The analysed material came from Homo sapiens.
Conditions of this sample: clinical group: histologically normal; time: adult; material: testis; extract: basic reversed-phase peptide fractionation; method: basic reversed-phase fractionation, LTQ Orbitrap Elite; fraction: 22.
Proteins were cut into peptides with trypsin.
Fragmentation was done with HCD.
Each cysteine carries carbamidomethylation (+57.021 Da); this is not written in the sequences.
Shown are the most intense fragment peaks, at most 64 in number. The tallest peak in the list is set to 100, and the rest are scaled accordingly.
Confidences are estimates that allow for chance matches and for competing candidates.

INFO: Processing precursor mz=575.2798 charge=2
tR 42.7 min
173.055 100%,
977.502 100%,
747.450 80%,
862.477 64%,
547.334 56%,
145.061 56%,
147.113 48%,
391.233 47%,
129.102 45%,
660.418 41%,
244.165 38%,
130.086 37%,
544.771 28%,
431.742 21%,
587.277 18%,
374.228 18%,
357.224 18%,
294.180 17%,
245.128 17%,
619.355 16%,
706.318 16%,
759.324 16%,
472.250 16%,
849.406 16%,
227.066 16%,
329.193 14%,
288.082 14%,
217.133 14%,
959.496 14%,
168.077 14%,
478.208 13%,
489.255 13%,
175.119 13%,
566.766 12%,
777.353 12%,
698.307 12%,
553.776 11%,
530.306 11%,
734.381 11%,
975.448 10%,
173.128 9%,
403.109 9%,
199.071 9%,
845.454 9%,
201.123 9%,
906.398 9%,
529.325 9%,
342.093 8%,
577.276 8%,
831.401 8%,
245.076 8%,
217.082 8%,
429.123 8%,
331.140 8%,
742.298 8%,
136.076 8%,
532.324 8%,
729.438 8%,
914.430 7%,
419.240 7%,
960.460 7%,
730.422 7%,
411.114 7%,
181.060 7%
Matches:
- [+43.0058]-EDDSIRPFK, 99%
Matched intensity: 71% | Cleavages seen: 8 of 8 | Protein's organism: Homo sapiens | Neutral mass: 1148.545 Da
Ion assignments:
y1-H2O	129.102
y1-NH3	130.086
a1	145.061
y1	147.113
b1	173.055
SI-CO internal	173.128
SI internal	201.123
PF-CO internal	217.133
PF internal	245.128
b2	288.082
y2	294.180
SIR internal	357.224
y6++	374.228
y3	391.233
b3	403.109
y7++	431.742
DSIR internal	472.250
y8++	489.255
y4-H2O	529.325
y4-NH3	530.306
y4	547.334
parent-NH3++	566.766
y5	660.418
y6-H2O	729.438
y6-NH3	730.422
b6-NH3	742.298
y6	747.450
b6	759.324
y7-NH3	845.454
y7	862.477
y8-H2O	959.496
y8	977.502